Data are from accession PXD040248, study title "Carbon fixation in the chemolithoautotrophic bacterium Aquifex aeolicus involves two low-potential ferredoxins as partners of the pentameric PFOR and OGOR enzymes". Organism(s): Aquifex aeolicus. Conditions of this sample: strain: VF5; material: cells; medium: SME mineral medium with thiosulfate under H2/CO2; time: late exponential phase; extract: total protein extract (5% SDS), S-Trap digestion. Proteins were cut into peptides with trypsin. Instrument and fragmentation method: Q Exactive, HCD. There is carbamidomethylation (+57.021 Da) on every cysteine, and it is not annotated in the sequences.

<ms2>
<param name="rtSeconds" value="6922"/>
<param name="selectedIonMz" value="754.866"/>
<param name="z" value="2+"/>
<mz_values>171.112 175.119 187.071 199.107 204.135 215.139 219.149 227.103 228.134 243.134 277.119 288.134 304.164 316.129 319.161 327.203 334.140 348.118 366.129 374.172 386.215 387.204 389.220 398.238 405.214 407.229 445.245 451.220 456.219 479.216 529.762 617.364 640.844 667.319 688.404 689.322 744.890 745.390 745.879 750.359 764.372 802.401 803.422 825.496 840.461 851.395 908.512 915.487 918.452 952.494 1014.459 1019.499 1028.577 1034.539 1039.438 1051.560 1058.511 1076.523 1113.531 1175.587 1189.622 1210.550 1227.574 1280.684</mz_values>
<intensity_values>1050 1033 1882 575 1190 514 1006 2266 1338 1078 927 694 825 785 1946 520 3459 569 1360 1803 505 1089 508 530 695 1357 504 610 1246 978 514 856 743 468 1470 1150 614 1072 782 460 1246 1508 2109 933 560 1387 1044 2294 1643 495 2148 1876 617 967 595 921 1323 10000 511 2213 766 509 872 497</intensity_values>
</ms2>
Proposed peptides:
  EGFVGTDDASLLER, probability 99%
Molecular formula: C64H101N17O25; Calculated mass: 1507.7155 Da; Matched intensity: 40%; Cleavages seen: 10 of 13; Protein: 2-C-methyl-D-erythritol 4-phosphate cytidylyltransferase (ispD, O67343); Specificity: one end was not made by the enzyme
Interpreted peaks: y_1 175.12, y_2 304.16, y_5 617.36, y_6 688.40, y_7 803.42, y_8 918.45, y_9 1019.50, y_10 1076.52, y_11 1175.59, b_2 187.07, b_3 334.14, y_8-NH3++ 451.22, y_10-H2O 1058.51, y_10-H2O++ 529.76, b_3-H2O 316.13, internal FVGT 405.21